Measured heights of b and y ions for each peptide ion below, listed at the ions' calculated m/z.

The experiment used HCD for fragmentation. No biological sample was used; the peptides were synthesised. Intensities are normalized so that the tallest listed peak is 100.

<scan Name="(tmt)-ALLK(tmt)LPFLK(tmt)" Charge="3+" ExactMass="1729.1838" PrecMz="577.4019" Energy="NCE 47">
<productMz>301.207 376.276 414.291 442.820 489.360 499.362 527.375 621.423 636.428 733.481 846.565 884.633</productMz>
<intensity>73 85 72 60 48 32 46 12 18 100 14 12</intensity>
<assignment>"b1" "y1" "b2" "b4(2+)" "y2" "b5(2+)" "b3" "b7(2+)" "y3" "y4" "y5" "b4"</assignment>
</scan>

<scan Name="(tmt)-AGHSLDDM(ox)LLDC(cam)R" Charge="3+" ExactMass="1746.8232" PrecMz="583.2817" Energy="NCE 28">
<productMz>175.119 248.147 291.664 335.150 348.206 358.229 405.719 412.194 450.177 463.232 495.288 536.750 563.261 582.320 593.292 649.834 676.345 695.404 707.348 810.431 823.380 925.458 938.407 1053.434 1166.518 1253.550</productMz>
<intensity>6 36 62 67 20 6 58 5 34 100 33 78 60 14 37 9 42 6 30 9 19 7 14 31 5 4</intensity>
<assignment>"y1" "b3(2+)" "b4(2+)" "y2" "b5(2+)" "b2" "b6(2+)" "y6(2+)" "y3" "b7(2+)" "b3" "b8(2+)" "y4" "b4" "b9(2+)" "b10(2+)" "y5" "b5" "b11(2+)" "b6" "y6" "b7" "y7" "y8" "y9" "y10"</assignment>
</scan>

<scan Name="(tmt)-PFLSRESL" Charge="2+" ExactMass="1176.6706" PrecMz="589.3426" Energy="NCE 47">
<productMz>132.102 219.134 327.223 415.758 474.291 480.279 504.278 523.795 587.375 591.310 674.407 704.394 851.462</productMz>
<intensity>29 20 5 13 100 3 10 6 57 19 24 9 9</intensity>
<assignment>"y1" "y2" "b1" "b5(2+)" "b2" "b6(2+)" "y4" "b7(2+)" "b3" "y5" "b4" "y6" "y7"</assignment>
</scan>

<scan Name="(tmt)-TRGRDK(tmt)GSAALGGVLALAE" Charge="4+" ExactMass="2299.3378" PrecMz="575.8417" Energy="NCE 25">
<productMz>148.060 219.098 332.182 562.665 595.688 633.383 657.062 657.383 694.412 694.756 718.435 893.028 985.089 985.571</productMz>
<intensity>11 17 2 2 14 31 100 93 4 45 15 2 6 6</intensity>
<assignment>"y1" "y2" "y3" "b13(3+)" "b14(3+)" "b15(3+)" "b16(3+)" "y18(3+)" "b9(2+)" "b17(3+)" "b18(3+)" "b14(2+)" "b16(2+)" "y18(2+)"</assignment>
</scan>

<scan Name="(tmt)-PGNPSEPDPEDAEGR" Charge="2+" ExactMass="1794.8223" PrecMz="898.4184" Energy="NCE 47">
<productMz>175.119 232.140 327.223 361.183 384.244 432.220 498.287 547.247 595.340 676.290 682.372 773.342 811.415 985.422 1023.494</productMz>
<intensity>44 96 3 8 34 100 60 20 5 2 9 83 8 3 5</intensity>
<assignment>"y1" "y2" "b1" "y3" "b2" "y4" "b3" "y5" "b4" "y6" "b5" "y7" "b6" "y9" "b8"</assignment>
</scan>

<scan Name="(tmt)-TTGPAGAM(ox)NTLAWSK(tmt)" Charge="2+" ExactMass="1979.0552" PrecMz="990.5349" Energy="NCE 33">
<productMz>331.218 376.276 432.266 463.308 489.287 586.340 649.387 657.377 714.398 720.424 746.395 785.435 833.508 932.471 934.556 1046.514 1048.599 1147.562 1195.634 1260.646 1323.693 1331.683 1491.783 1517.762 1548.804 1649.852</productMz>
<intensity>55 68 48 100 64 5 89 39 32 71 11 38 33 7 21 7 22 9 4 21 5 20 8 5 7 7</intensity>
<assignment>"b1" "y1" "b2" "y2" "b3" "b4" "y3" "b5" "b6" "y4" "y12(2+)" "b7" "y5" "b8" "y6" "b9" "y7" "b10" "y8" "b11" "y10" "b12" "y12" "b13" "y13" "y14"</assignment>
</scan>

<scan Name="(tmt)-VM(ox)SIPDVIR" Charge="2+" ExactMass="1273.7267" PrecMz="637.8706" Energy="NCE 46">
<productMz>175.119 288.203 329.239 387.271 476.274 502.298 563.306 599.351 676.390 712.435 799.467 888.470</productMz>
<intensity>100 14 40 88 7 5 13 21 5 22 13 5</intensity>
<assignment>"y1" "y2" "b1" "y3" "b2" "y4" "b3" "y5" "b4" "y6" "y7" "b6"</assignment>
</scan>

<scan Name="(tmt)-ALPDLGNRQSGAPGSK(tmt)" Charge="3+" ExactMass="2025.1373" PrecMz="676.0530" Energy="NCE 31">
<productMz>301.207 309.195 376.276 414.291 463.308 520.329 533.814 558.820 597.843 615.841 617.382 626.371 641.359 644.352 669.870 688.419 700.894 705.389 739.455 745.441 758.407 796.477 806.934 825.942 832.473 863.476 910.520 960.531</productMz>
<intensity>16 8 5 25 1 4 8 1 2 1 23 55 6 4 1 2 100 6 3 4 2 2 28 1 4 9 2 4</intensity>
<assignment>"b1" "y4(2+)" "y1" "b2" "y2" "y3" "b8(2+)" "y9(2+)" "b9(2+)" "y10(2+)" "y4" "b4" "b10(2+)" "y11(2+)" "b11(2+)" "y5" "y12(2+)" "b12(2+)" "b5" "y6" "y13(2+)" "b6" "y14(2+)" "b15(2+)" "y7" "y15(2+)" "b7" "y8"</assignment>
</scan>

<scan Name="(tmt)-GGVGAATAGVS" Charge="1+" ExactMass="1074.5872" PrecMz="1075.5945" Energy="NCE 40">
<productMz>287.192 344.213 443.282 500.303 571.340 642.377 743.425 814.462 871.484</productMz>
<intensity>25 73 50 100 86 47 22 9 11</intensity>
<assignment>"b1" "b2" "b3" "b4" "b5" "b6" "b7" "b8" "b9"</assignment>
</scan>

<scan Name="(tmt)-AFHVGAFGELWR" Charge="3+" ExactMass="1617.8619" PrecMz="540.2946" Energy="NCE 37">
<productMz>175.119 293.171 301.207 342.705 361.198 371.216 406.734 448.276 474.282 480.269 508.779 573.301 585.335 603.325 660.346 684.403 741.424 807.415 812.462 878.452 935.473 1034.542</productMz>
<intensity>15 72 18 9 6 37 12 100 11 2 2 5 70 4 31 1 2 27 1 16 82 13</intensity>
<assignment>"y1" "b3(2+)" "b1" "b4(2+)" "y2" "b5(2+)" "b6(2+)" "b2" "y3" "b7(2+)" "b8(2+)" "b9(2+)" "b3" "y4" "y5" "b4" "b5" "y6" "b6" "y7" "y8" "y9"</assignment>
</scan>

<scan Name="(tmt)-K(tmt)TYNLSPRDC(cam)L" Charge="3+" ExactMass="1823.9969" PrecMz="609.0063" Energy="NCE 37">
<productMz>132.102 292.133 294.218 344.742 407.159 426.273 483.295 539.837 583.353 587.428 631.879 660.313 747.345 767.443 860.429 965.582 974.472 1078.666 1137.536 1165.698 1238.583</productMz>
<intensity>9 12 23 25 3 30 83 54 100 5 5 24 30 3 15 6 17 4 8 3 13</intensity>
<assignment>"y1" "y2" "b1(2+)" "b2(2+)" "y3" "b3(2+)" "b4(2+)" "b5(2+)" "b6(2+)" "b1" "b7(2+)" "y5" "y6" "b9(2+)" "y7" "b4" "y8" "b5" "y9" "b6" "y10"</assignment>
</scan>

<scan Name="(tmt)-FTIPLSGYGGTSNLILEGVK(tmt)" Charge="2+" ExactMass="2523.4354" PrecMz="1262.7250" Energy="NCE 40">
<productMz>376.276 377.239 475.344 478.286 532.366 591.370 661.408 688.423 774.492 801.507 887.576 888.539 945.561 1000.660 1108.624 1114.703 1201.735 1222.667 1323.715 1359.804 1416.826 1524.790 1579.889 1636.911 1637.874 1723.943</productMz>
<intensity>34 40 8 100 37 55 20 3 27 10 14 8 6 6 6 4 7 3 2 2 6 3 2 3 3 3</intensity>
<assignment>"y1" "b1" "y2" "b2" "y3" "b3" "y4" "b4" "y5" "b5" "y6" "b6" "b7" "y7" "b8" "y8" "y9" "b10" "b11" "y11" "y12" "b13" "y13" "y14" "b14" "y15"</assignment>
</scan>

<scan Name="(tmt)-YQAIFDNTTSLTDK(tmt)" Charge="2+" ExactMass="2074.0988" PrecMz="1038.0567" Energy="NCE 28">
<productMz>376.276 393.234 491.303 521.292 592.329 705.413 792.466 841.944 852.482 893.514 967.509 994.562 1081.552 1108.605 1182.599 1223.632 1283.647 1370.700 1483.763 1554.821 1584.811 1682.880 1699.838</productMz>
<intensity>100 30 13 30 47 57 12 1 17 12 57 9 6 45 6 16 5 34 13 9 3 5 18</intensity>
<assignment>"y1" "b1" "y2" "b2" "b3" "b4" "y5" "y13(2+)" "b5" "y6" "b6" "y7" "b7" "y8" "b8" "y9" "b9" "y10" "b11" "y12" "b12" "y13" "b13"</assignment>
</scan>

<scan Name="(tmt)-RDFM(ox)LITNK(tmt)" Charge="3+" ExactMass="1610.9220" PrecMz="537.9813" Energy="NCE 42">
<productMz>193.639 251.153 296.187 324.687 376.276 386.271 398.205 454.747 490.319 501.298 511.289 591.366 648.367 704.450 795.402 1236.661</productMz>
<intensity>5 49 2 15 36 5 21 9 53 10 4 100 3 22 4 2</intensity>
<assignment>"b1(2+)" "b2(2+)" "y3(2+)" "b3(2+)" "y1" "b1" "b4(2+)" "b5(2+)" "y2" "b2" "b6(2+)" "y3" "b3" "y4" "b4" "b8"</assignment>
</scan>